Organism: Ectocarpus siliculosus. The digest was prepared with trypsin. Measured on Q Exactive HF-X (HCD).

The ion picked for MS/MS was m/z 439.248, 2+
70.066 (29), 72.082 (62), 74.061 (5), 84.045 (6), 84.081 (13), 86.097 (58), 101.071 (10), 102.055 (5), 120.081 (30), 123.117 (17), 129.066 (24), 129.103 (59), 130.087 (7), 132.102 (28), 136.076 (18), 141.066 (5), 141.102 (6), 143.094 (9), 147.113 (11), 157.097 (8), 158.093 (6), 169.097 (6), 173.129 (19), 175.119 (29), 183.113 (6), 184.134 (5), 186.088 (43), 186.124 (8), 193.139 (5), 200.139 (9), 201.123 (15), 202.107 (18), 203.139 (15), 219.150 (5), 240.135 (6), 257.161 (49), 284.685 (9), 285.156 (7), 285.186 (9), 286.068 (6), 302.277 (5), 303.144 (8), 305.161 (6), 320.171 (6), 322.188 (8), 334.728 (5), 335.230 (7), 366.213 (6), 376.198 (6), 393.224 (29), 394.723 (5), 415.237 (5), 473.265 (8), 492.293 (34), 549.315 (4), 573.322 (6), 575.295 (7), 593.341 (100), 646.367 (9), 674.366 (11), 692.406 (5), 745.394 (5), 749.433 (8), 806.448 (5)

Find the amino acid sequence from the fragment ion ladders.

A neutral mass of 876.481 Da follows from the precursor at m/z 439.248 with charge 2+.

y fragments, read from the C-terminus, starting with one water and one proton (19.018):
y1 175.119: +156.101 = R
y2 322.188: +147.069 = F
y3 393.224: +71.036 = A
y4 492.293: +99.069 = V
y5 593.341: +101.048 = T
y6 692.406: +99.065 = V
y7 749.433: +57.027 = G
y8 806.448: +57.015 = G
The whole peptide (MH+) lies 71.04 above the last y ion, matching A

b series, reading in from the N-terminus, initial value a proton (1.007):
b ion 129.066: +128.059 = a gap consistent with Q, or A + G
b ion 186.088: +57.022 = G
b ion 285.156: +99.068 = V

The matched peptide reads AGGVTVAFR and has a calculated mass of 876.482 Da.

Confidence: 99%
Ion assignments: y_1 +R 175.119, y_2 +F 322.188, y_3 +A 393.224, y_4 +V 492.293, y_5 +T 593.341, y_6 +V 692.406, y_7 +G 749.433, y_8 +G 806.448, b_2 +AG 129.066, b_3 +G 186.088, b_4 +V 285.156, y_2-NH3 305.161, y_3-NH3 376.198, y_7-H2O++ 366.213, y_8-H2O++ 394.723, a_2 101.071, a_3 158.093, a_4 257.161, GV-CO internal 129.103, GV internal 157.097, VT-CO internal 173.129, VT-H2O internal 183.113, VT internal 201.123, V immonium 72.082, T immonium 74.061, F immonium 120.081